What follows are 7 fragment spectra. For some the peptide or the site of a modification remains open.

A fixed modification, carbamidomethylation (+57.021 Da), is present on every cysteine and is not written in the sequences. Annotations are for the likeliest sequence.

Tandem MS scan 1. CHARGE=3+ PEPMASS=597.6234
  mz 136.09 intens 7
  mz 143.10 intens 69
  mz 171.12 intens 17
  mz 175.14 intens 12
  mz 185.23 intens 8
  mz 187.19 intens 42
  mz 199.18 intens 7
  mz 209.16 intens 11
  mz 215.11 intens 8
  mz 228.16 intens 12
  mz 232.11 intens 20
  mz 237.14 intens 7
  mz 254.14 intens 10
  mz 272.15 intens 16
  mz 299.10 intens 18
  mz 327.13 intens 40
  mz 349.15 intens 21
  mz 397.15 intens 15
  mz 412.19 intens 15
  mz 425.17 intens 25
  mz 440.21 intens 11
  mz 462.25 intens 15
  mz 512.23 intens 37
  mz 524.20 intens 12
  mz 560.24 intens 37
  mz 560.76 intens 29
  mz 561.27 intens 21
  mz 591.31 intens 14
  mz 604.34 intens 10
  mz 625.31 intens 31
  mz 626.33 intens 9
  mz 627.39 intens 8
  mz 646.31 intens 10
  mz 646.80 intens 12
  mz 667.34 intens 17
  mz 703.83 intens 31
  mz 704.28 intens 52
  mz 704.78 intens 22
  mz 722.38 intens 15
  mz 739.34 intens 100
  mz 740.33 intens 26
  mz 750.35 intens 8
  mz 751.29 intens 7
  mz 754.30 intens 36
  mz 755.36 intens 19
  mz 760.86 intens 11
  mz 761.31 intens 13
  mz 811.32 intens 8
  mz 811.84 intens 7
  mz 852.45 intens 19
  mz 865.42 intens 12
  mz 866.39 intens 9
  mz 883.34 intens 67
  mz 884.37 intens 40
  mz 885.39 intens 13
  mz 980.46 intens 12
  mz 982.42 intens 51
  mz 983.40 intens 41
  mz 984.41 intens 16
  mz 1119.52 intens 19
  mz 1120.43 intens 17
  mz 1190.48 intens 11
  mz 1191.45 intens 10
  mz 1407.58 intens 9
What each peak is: 175.14 -> y(1) +R | 232.11 -> y(2) +G | 462.25 -> y(4) +TE | 591.31 -> y(5) +E | 754.30 -> y(6) +Y | 883.34 -> y(7) +E | 982.42 -> y(8) +V | 1119.52 -> y(9) +H | 560.24 -> y(9)(2+) | 1190.48 -> y(10) +A | 646.80 -> y(11)(2+) +T | 704.28 -> y(12)(2+) +N[+0.9840] | 811.32 -> y(14)(2+) +TI | 171.12 -> b(2) +GI | 272.15 -> b(3) +T | 215.11 -> y(2)-NH3 | 865.42 -> y(7)-H2O | 254.14 -> b(3)-H2O | 143.10 -> a(2) | 136.09 -> Y immonium | 755.36 -> y(6) 13C | 884.37 -> y(7) 13C | 983.40 -> y(8) 13C | 1120.43 -> y(9) 13C | 1191.45 -> y(10) 13C
Shortlist:
* GITIN[+0.9840]TAHVEYETEGR: very likely
Chemical formula: C76H119N21O29 | Intensity explained: 46% | Precursor neutral mass: 1789.848 Da

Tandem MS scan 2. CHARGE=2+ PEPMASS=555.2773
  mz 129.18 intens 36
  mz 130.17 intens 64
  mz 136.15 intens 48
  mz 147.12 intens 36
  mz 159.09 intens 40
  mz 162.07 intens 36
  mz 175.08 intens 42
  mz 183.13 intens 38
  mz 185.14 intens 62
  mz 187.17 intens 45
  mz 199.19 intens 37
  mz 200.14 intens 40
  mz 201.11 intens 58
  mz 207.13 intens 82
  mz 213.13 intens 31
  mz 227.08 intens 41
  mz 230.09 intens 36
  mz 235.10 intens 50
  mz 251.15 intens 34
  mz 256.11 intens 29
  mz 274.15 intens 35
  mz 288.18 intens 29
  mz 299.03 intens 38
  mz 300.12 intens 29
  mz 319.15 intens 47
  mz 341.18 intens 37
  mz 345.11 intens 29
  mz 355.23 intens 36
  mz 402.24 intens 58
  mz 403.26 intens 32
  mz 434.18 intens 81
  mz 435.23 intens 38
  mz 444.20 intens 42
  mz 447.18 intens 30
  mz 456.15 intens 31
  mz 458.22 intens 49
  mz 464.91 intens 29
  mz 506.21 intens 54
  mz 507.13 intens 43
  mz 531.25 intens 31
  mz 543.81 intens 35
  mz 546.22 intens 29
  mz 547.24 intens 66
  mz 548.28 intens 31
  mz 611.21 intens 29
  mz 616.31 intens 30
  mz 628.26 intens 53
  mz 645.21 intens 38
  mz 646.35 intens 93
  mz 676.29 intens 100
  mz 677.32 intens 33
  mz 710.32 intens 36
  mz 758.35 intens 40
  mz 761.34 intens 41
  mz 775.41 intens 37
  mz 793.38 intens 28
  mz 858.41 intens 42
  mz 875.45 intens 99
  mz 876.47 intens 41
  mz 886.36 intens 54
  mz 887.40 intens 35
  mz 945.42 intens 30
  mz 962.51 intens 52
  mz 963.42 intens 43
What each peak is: 147.12 -> y(1) +K | 319.15 -> y(3) +AT | 434.18 -> y(4) +D | 547.24 -> y(5) +L | 274.15 -> y(5)(2+) | 646.35 -> y(6) +V | 761.34 -> y(7) +N[+0.9840] | 875.45 -> y(8) +N | 962.51 -> y(9) +S | 235.10 -> b(2) +FS | 676.29 -> b(6) | 207.13 -> a(2) | 548.28 -> y(5) 13C | 677.32 -> b(6) 13C | 876.47 -> y(8) 13C
Shortlist:
* FSNN[+0.9840]VLDATK: likely
* FSN[+0.9840]NVLDATK: long shot
These differ only in where the modification sits.
Precursor neutral mass: 1108.540 Da

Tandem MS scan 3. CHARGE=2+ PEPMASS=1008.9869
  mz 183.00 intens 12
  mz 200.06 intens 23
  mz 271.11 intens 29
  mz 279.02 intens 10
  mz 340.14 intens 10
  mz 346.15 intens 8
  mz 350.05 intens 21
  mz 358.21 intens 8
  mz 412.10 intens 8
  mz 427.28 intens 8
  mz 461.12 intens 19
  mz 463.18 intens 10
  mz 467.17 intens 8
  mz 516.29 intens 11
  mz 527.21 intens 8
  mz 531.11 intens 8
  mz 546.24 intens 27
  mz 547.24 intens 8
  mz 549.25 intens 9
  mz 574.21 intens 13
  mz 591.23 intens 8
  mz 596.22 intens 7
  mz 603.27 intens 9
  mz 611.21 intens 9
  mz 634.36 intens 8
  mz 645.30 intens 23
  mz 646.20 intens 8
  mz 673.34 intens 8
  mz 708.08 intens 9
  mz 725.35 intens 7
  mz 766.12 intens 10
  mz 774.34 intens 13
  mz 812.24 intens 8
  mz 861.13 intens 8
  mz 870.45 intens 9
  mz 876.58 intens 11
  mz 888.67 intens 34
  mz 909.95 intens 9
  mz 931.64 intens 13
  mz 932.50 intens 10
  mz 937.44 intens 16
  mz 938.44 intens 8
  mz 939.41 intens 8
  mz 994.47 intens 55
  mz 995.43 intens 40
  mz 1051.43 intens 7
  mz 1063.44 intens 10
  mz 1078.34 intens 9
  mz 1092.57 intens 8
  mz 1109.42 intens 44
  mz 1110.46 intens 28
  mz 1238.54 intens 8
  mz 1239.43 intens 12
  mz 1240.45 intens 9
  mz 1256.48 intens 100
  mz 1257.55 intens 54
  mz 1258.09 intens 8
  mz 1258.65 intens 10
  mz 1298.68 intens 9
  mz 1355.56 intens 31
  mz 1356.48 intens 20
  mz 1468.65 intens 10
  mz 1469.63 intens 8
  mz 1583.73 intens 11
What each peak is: 546.24 -> y(6) | 645.30 -> y(7) +V | 774.34 -> y(8) +E | 937.44 -> y(9) +Y | 994.47 -> y(10) +G | 1109.42 -> y(11) +N[+0.9840] | 1256.48 -> y(12) +F | 1355.56 -> y(13) +V | 1468.65 -> y(14) +L | 1583.73 -> y(15) +D | 200.06 -> b(2) +AQ | 271.11 -> b(3) +A | 549.25 -> b(5) +YD | 358.21 -> y(3)-NH3 | 1092.57 -> y(11)-NH3 | 1238.54 -> y(12)-H2O | 1239.43 -> y(12)-NH3 | 183.00 -> b(2)-NH3 | 531.11 -> b(5)-H2O | 1063.44 -> b(10)-NH3 | 634.36 -> a(6) | 547.24 -> y(6) 13C | 646.20 -> y(7) 13C | 938.44 -> y(9) 13C | 995.43 -> y(10) 13C | 1110.46 -> y(11) 13C | 1240.45 -> y(12)-NH3 13C | 1257.55 -> y(12) 13C | 1356.48 -> y(13) 13C | 1469.63 -> y(14) 13C
Shortlist:
* AQAYDLVFN[+0.9840]GYEVGGGSLR: very likely
Chemical formula: C90H133N23O30 | Intensity explained: 65% | Precursor neutral mass: 2015.959 Da

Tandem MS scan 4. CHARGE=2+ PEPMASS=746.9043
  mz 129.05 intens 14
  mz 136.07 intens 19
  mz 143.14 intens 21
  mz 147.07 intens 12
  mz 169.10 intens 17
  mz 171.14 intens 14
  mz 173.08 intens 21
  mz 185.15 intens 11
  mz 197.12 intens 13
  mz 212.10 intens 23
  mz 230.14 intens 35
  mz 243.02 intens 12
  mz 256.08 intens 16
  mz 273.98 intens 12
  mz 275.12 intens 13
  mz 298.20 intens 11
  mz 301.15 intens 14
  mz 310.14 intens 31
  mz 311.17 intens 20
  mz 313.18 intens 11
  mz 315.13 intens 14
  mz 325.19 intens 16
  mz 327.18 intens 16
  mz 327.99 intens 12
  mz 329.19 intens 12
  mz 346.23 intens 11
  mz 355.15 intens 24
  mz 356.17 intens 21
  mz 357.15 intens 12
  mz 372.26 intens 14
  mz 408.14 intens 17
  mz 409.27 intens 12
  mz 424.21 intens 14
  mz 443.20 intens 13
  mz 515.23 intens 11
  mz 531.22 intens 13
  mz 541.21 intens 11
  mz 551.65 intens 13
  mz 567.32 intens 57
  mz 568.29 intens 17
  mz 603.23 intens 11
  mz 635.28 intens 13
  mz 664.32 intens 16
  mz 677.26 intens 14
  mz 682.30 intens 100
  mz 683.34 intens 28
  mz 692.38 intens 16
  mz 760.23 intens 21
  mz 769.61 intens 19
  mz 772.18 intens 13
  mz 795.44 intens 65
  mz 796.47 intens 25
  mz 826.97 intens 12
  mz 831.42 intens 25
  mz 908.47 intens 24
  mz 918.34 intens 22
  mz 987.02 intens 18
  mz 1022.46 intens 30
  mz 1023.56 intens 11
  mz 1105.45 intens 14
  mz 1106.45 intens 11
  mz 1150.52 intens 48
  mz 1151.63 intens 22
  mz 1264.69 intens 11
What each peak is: 147.07 -> y(1) +K | 310.14 -> y(2) +Y | 567.32 -> y(5) +GTV | 682.30 -> y(6) +N[+0.9840] | 795.44 -> y(7) +I | 1022.46 -> y(9) +NL | 1150.52 -> y(11) +GA | 143.14 -> b(2) +AA | 230.14 -> b(3) +S | 129.05 -> y(1)-H2O | 664.32 -> y(6)-H2O | 212.10 -> b(3)-H2O | 325.19 -> b(4)-H2O | 315.13 -> a(4) | 372.26 -> a(5) | 443.20 -> a(6) | 908.47 -> y(8) or b(10)-H2O | 136.07 -> Y immonium | 683.34 -> y(6) 13C | 796.47 -> y(7) 13C | 1023.56 -> y(9) 13C | 1151.63 -> y(11) 13C
Shortlist:
* AASLGANLIN[+0.9840]GTVYK: near certain
Chemical formula: C66H109N17O22 | Intensity explained: 51% | Precursor neutral mass: 1491.794 Da

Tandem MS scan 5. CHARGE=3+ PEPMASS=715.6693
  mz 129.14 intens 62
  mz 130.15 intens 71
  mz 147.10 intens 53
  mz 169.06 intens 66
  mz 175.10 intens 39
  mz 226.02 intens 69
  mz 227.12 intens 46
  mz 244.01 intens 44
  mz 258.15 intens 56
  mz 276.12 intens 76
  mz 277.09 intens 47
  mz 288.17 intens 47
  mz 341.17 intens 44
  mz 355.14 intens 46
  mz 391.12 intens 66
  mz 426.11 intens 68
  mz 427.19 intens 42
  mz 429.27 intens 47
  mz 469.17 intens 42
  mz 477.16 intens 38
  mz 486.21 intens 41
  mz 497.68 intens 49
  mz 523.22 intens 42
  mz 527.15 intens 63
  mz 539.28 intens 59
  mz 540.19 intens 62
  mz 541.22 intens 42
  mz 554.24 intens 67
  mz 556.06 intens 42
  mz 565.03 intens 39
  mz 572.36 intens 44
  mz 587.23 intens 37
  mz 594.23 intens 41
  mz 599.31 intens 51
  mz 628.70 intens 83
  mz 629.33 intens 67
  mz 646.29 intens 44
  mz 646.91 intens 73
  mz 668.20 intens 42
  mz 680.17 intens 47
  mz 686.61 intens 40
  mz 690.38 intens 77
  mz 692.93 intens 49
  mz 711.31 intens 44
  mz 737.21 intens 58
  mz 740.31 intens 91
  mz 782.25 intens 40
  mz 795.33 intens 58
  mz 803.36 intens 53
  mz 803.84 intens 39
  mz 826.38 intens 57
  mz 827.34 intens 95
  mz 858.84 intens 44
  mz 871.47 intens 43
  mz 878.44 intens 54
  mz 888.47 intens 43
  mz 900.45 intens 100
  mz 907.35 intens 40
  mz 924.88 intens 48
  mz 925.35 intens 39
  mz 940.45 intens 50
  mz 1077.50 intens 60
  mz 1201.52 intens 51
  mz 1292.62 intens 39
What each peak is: 147.10 -> y(1) +K | 276.12 -> y(2) +E | 391.12 -> y(3) +N[+0.9840] | 554.24 -> y(4) +Y | 827.34 -> y(6) +CI | 1077.50 -> y(8) +HI | 1292.62 -> y(10) +SQ | 646.91 -> y(10)(2+) | 803.36 -> y(13)(2+) +AEI | 924.88 -> y(15)(2+) +DQ | 169.06 -> b(2) +AP | 540.19 -> b(5) +QDQ | 740.31 -> b(7) +AE | 940.45 -> y(7) or b(9)
Shortlist:
* APQDQAEISQHICIYN[+0.9840]EK: near certain
Chemical formula: C91H141N25O33S | Intensity explained: 26% | Precursor neutral mass: 2143.986 Da

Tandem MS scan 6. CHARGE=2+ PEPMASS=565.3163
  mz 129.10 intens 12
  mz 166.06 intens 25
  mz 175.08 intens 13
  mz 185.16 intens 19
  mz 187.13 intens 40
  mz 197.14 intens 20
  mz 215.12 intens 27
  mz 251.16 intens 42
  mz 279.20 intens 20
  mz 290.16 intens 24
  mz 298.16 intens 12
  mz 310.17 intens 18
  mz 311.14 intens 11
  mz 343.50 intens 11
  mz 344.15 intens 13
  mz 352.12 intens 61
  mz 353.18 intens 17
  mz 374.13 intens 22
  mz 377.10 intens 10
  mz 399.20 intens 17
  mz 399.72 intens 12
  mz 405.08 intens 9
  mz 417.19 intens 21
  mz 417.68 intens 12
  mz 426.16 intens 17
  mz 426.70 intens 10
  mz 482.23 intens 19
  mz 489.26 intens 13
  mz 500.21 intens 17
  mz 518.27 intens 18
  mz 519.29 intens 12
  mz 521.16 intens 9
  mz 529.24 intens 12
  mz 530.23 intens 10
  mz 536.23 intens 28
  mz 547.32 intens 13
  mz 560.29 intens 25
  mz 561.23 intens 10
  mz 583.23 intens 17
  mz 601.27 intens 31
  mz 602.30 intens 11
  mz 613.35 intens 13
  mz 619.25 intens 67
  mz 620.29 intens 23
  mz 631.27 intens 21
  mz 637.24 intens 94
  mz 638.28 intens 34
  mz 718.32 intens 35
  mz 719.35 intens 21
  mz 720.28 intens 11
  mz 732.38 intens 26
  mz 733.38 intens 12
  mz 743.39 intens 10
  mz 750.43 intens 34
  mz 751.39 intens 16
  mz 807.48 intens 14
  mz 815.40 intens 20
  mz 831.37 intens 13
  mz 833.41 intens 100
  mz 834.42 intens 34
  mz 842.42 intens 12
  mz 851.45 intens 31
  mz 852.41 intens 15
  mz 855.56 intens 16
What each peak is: 166.06 -> y(1) +F | 279.20 -> y(2) +L | 251.16 -> b(2) +HL | 352.12 -> b(3) +T | 536.23 -> b(5) +PS | 637.24 -> b(6) +T | 750.43 -> b(7) +I | 851.45 -> b(8) +T | 518.27 -> b(5)-H2O | 619.25 -> b(6)-H2O | 732.38 -> b(7)-H2O | 833.41 -> b(8)-H2O | 353.18 -> b(3) 13C | 620.29 -> b(6)-H2O 13C | 638.28 -> b(6) 13C | 733.38 -> b(7)-H2O 13C | 751.39 -> b(7) 13C | 834.42 -> b(8)-H2O 13C | 852.41 -> b(8) 13C
Shortlist:
* HLTPSTITLF: near certain
Chemical formula: C53H84N12O15 | Intensity explained: 49% | Precursor neutral mass: 1128.618 Da | Peptide ends: one end was not made by the enzyme

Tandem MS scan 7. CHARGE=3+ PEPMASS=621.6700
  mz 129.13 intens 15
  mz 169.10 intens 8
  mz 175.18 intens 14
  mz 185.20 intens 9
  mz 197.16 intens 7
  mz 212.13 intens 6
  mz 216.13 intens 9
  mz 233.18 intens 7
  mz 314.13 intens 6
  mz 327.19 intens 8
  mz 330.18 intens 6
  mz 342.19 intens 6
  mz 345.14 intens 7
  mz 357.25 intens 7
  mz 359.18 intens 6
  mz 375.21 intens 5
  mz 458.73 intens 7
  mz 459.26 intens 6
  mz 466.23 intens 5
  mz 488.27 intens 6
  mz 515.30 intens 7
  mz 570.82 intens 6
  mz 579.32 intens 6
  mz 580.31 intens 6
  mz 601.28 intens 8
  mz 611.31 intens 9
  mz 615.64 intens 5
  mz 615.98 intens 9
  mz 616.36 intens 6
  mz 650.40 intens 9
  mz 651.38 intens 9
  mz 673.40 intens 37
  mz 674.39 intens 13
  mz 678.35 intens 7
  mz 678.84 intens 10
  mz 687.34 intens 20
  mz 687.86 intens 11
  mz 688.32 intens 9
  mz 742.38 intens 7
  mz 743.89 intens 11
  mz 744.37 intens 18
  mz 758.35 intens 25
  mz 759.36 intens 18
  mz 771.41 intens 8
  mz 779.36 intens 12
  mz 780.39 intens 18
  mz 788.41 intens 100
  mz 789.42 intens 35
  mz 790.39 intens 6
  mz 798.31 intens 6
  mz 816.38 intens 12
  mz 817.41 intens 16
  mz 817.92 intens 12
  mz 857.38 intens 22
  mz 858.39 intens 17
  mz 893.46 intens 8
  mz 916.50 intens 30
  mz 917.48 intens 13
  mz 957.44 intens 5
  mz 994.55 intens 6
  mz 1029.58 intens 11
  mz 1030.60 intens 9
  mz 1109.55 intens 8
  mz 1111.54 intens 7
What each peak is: 175.18 -> y(1) +R | 375.21 -> y(3) +TV | 488.27 -> y(4) +I | 616.36 -> y(5) +Q | 673.40 -> y(6) +G | 788.41 -> y(7) +N[+0.9840] | 916.50 -> y(8) +K | 1029.58 -> y(9) +L | 515.30 -> y(9)(2+) | 687.34 -> y(12)(2+) +ESQ | 744.37 -> y(13)(2+) +L | 817.92 -> y(14)(2+) +F | 357.25 -> y(3)-H2O | 771.41 -> y(7)-NH3 | 212.13 -> b(2)-H2O | 359.18 -> b(3)-H2O | 601.28 -> b(5)-H2O | 816.38 -> b(7)-H2O | 674.39 -> y(6) 13C | 789.42 -> y(7) 13C | 917.48 -> y(8) 13C | 1030.60 -> y(9) 13C
Shortlist:
* QTFLESQLKN[+0.9840]GQITVR: near certain
Chemical formula: C81H135N23O27 | Intensity explained: 49% | Precursor neutral mass: 1861.988 Da

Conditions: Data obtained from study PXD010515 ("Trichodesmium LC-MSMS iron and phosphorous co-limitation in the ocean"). The origin of the sample is Trichodesmium erythraeum IMS101. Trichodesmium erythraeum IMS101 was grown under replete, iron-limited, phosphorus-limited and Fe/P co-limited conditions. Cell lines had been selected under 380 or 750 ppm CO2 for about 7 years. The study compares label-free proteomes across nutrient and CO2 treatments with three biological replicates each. Experimental condition: strain: IMS101. Enzyme used for proteolysis: trypsin. The spectra were recorded on Orbitrap Fusion. Expect fragment mass errors of up to 0.5 m/z.